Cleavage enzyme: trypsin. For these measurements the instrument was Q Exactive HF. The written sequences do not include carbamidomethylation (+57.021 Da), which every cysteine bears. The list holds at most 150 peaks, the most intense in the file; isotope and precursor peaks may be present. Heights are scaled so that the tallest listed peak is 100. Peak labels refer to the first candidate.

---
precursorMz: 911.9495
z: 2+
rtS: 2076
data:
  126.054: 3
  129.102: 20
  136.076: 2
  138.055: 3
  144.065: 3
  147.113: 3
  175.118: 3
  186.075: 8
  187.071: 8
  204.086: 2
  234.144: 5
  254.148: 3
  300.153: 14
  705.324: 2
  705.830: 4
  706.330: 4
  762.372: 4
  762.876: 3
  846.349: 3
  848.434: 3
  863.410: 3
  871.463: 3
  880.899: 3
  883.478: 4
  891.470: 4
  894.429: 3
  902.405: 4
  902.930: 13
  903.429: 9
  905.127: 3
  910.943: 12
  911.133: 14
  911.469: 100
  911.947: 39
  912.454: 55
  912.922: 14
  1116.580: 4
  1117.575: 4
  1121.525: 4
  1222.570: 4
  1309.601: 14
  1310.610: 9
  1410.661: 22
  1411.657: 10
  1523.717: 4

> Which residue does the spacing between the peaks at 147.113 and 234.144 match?
They sit 87.031 apart, and that matches serine (S) (residue mass 87.032).

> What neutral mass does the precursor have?
Evaluating 2 × (m/z − 1.00728) gives 1821.884 Da.

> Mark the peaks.
147.113: y1 | 234.144: y2 | 891.470: y8 | 1121.525: y10 | 1222.570: y11 | 1309.601: y12 | 1410.661: y13 | 705.830: y13(2+) | 1523.717: y14 | 762.372: y14(2+) | 187.071: b2 | 300.153: b3 | 129.102: y1-H2O | 902.930: precursor-H2O(2+) | 911.947: precursor(2+) | 706.330: y13(2+) M+1 | 762.876: y14(2+) M+1 | 903.429: precursor-H2O(2+) M+1 | 912.454: precursor(2+) M+1 | 1310.610: y12 M+1 | 1411.657: y13 M+1

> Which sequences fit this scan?
EGIITSTDDTGKEEISK [near certain, 99%]

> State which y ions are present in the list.
y1, y2, y8, y10, y11, y12, y13 and y14.